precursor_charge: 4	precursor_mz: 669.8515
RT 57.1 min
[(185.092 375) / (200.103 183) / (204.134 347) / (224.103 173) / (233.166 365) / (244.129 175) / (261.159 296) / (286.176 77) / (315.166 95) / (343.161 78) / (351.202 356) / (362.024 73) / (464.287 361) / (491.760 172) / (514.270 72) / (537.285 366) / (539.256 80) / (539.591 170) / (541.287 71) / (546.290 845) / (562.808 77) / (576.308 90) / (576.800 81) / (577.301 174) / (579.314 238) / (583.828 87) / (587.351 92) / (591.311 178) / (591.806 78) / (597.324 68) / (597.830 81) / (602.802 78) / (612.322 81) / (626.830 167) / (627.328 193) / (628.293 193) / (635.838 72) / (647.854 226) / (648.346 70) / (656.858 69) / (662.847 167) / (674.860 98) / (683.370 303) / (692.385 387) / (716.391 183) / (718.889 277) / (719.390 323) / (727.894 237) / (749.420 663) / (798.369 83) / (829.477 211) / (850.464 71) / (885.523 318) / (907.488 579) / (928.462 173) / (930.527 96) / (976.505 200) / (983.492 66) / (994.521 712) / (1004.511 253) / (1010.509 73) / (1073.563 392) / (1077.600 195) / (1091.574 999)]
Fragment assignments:
mz,ion
204.134,y2 +GK
351.202,y3 +F
464.287,y4 +L
579.314,y5 +D
749.420,y7 +GL
850.464,y8 +T
907.488,y9 +G
994.521,y10 +S
1091.574,y11 +P
546.290,y11^2
200.103,b2 +QA
514.270,b9^2
656.858,b12^2 +AIT
727.894,b14^2 +AA
976.505,y10-H2O
1073.563,y11-H2O
537.285,y11-H2O^2
602.802,y12-H2O^2
798.369,b7-NH3
1010.509,b9-NH3
597.324,b11-H2O^2
647.854,b12-H2O^2
648.346,b12-NH3^2
683.370,b13-H2O^2
718.889,b14-H2O^2
719.390,b14-NH3^2
185.092,int. PS
233.166,int. LF-CO
244.129,int. KD
261.159,int. LF
286.176,int. AIT
343.161,int. PSGT
597.830,b11-H2O^2 13C
Proposed sequence: QAEKDDKIVAITAAMPSGTGLDLFGK
Probability: 0.99
PTMs: none
Molecular formula: C117H194N30O39S
Calculated monoisotopic mass: 2675.3840 Da
Share of listed intensity explained: 68%
Bonds covered: 13 of 25
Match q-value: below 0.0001
Measured neutral mass: 2675.377 Da
Order taken from the database: Q1-A2, E3-V9, A10-T12, G20-L21, G25-K26

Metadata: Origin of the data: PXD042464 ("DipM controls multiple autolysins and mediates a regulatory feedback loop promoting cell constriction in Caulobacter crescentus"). Source species: Caulobacter vibrioides. Sample details: strain: NA1000 derivative; material: cells; extract: anti-FLAG co-immunoprecipitation after formaldehyde crosslinking. Peptides were generated by digestion with trypsin. How were the spectra acquired? On Q Exactive Plus, using HCD.